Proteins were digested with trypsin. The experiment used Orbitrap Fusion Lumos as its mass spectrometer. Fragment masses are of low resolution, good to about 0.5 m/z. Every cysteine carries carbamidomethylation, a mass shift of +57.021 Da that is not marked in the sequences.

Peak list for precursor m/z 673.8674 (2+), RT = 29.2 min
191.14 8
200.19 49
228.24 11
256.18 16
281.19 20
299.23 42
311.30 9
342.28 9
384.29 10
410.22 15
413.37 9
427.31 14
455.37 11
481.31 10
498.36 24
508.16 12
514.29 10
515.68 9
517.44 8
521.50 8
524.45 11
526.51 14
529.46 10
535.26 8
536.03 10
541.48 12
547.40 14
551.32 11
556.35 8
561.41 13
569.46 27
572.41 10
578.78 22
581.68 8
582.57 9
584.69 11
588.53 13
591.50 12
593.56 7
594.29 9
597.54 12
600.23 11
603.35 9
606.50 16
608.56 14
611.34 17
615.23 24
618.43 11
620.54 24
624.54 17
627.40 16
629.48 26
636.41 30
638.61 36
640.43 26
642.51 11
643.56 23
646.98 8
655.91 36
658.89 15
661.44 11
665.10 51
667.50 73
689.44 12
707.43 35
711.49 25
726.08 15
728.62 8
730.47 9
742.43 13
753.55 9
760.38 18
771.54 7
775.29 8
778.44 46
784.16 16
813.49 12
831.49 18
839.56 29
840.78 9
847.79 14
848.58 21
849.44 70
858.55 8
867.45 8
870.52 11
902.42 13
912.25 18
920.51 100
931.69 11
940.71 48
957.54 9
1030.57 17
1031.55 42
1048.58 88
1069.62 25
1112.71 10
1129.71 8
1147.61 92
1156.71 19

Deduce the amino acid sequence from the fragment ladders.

The precursor appears at m/z 673.8674 with charge 2+; its neutral mass is 1345.720 Da.

y series, C-terminal residue first, counted from water plus a proton (19.018):
y2 191.14: +172.12 = possibly A + T, or D + G (order not shown)
y ion 508.16: +317.02 = possibly M + W (order not shown)
y ion 636.41: +128.25 = K/Q
y ion 707.43: +71.02 = A
y ion 778.44: +71.01 = A
y ion 849.44: +71.00 = A
y ion 920.51: +71.07 = A
y ion 1048.58: +128.07 = K/Q
y ion 1147.61: +99.03 = V
MH+ exceeds the last y ion by 199.12, corresponding to possibly A + K/Q (order not shown)

b series | from N-terminus | start H+ (1.007):
b2 200.19: +199.18 = possibly A + K/Q (order not shown)
b3 299.23: +99.04 = V
b4 427.31: +128.08 = K/Q
b5 498.36: +71.05 = A
b6 569.46: +71.10 = A
b7 640.43: +70.97 = A
b8 711.49: +71.06 = A
b9 839.56: +128.07 = K/Q
b10 940.71: +101.15 = T
b11 1069.62: +128.91 = E
b12 1156.71: +87.09 = S
Whole peptide (MH+, less water) minus the last b ion: 172.01 = possibly A + T, or D + G (order not shown)

Sequence with mass gaps: <199.18>V(K/Q)AAAA(K/Q)TES<172.12>.

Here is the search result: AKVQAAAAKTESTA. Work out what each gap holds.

The gap of 199.18 is AK, calculated 199.132.
The gap of 172.12 is TA, calculated 172.085.
Calculated mass 1345.720 Da; observed 1345.720 Da.

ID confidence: firm, 99%
Peak labels:
191.14  y2
508.16  y5
636.41  y6
707.43  y7
778.44  y8
849.44  y9
920.51  y10
1048.58  y11
1147.61  y12
638.61  y13 2+
200.19  b2
299.23  b3
427.31  b4
498.36  b5
569.46  b6
640.43  b7
711.49  b8
839.56  b9
940.71  b10
1069.62  b11
1156.71  b12
689.44  y7-H2O
831.49  y9-H2O
1030.57  y11-H2O
1031.55  y11-NH3
281.19  b3-H2O
410.22  b4-NH3
481.31  b5-NH3
551.32  b6-H2O
665.10  prec-H2O 2+